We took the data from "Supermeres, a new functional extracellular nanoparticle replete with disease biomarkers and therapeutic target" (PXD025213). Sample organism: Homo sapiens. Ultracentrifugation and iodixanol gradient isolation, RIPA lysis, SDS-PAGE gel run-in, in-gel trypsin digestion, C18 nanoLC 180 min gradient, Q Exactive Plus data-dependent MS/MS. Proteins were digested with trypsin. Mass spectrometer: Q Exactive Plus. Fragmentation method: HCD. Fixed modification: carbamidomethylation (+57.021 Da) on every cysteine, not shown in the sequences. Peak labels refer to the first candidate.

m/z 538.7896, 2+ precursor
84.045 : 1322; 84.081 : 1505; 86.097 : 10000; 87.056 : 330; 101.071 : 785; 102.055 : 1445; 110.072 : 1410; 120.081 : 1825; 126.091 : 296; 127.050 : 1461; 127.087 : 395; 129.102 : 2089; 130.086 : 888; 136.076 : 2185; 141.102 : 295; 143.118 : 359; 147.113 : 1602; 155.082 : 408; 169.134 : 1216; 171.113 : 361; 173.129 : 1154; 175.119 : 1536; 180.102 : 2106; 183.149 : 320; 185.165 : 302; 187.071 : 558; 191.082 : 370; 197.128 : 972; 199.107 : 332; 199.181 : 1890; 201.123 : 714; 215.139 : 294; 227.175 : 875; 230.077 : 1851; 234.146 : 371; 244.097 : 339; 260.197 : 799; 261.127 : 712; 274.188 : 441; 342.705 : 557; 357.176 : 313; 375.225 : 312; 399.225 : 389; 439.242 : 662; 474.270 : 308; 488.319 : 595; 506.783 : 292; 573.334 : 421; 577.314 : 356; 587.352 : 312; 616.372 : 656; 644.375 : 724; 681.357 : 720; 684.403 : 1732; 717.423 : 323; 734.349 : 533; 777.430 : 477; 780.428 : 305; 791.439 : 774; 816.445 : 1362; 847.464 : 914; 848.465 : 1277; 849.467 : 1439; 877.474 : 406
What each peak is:
| m/z | ion |
|---|---|
| 147.113 | y1+ |
| 260.197 | y2+ |
| 375.225 | y3+ |
| 616.372 | y5+ |
| 816.445 | y7+ |
| 261.127 | b2+ |
| 129.102 | y1-H2O+ |
| 130.086 | y1-NH3+ |
| 197.128 | b2-CH4SO+ |
| 506.783 | prec-CH4SO++ |
| 357.176 | IQD internal |
| 84.045 | imm(E-H2O) |
| 84.081 | imm(K-NH3) |
| 86.097 | imm(L/I) |
| 101.071 | imm(Q) |
| 102.055 | imm(E) |
Match: LM[Oxidation]AEIQDLK
Confidence: 0.99
Mods: oxidation on M2; Molecular formula: C46H81N11O16S; Precursor error: +5.8 ppm; Share of listed intensity explained: 40%; Species: Homo sapiens; Order taken from the database: L1-M2, A3-E4, I5-Q6